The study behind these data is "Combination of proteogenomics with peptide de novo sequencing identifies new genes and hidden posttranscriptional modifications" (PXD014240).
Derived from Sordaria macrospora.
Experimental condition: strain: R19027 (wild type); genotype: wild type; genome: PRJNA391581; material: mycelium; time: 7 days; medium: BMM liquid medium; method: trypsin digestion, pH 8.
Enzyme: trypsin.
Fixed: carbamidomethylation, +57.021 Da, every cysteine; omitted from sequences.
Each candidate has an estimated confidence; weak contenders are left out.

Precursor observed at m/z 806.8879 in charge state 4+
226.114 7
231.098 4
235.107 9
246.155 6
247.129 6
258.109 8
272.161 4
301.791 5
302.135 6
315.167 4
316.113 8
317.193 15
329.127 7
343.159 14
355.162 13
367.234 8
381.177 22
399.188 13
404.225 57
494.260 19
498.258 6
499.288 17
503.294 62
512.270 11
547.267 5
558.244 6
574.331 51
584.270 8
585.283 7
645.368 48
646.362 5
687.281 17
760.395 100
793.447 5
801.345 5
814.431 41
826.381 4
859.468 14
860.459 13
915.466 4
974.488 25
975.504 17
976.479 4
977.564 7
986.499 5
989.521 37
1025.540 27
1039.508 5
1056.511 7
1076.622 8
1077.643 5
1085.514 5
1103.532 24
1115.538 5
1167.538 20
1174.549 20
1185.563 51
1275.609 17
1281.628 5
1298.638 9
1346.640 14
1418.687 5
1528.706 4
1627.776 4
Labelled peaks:
246.16	y2 +AR
317.19	y3 +A
404.23	y4 +S
503.29	y5 +V
574.33	y6 +A
645.37	y7 +A
760.40	y8 +D
859.47	y9 +V
974.49	y10 +D
1103.53	y11 +E
1275.61	y13 +TA
1346.64	y14 +A
272.16	b3 +LAS
499.29	b5 +IN
1056.51	b10
1185.56	b11 +E
1298.64	b12 +I
1085.51	y11-H2O
367.23	b4-H2O
1281.63	b12-NH3
231.10	internal TE
235.11	internal YA
258.11	internal DAA
302.14	internal TAE
315.17	internal SIN
316.11	internal AED
558.24	internal PTTEE
687.28	internal PTTEEE
Candidate: LASINPTTEEEICSVYAATAEDVDAAVSAAR [0.99]
Elemental formula: C135H218N36O53S; Calculated mass: 3223.5191 Da; Bonds covered: 17 of 30; Protein's organism: Sordaria macrospora; Stretches of unproven order: L1-S3, I4-N5, P6-E10, C13-A17, T19-A20, A30-R31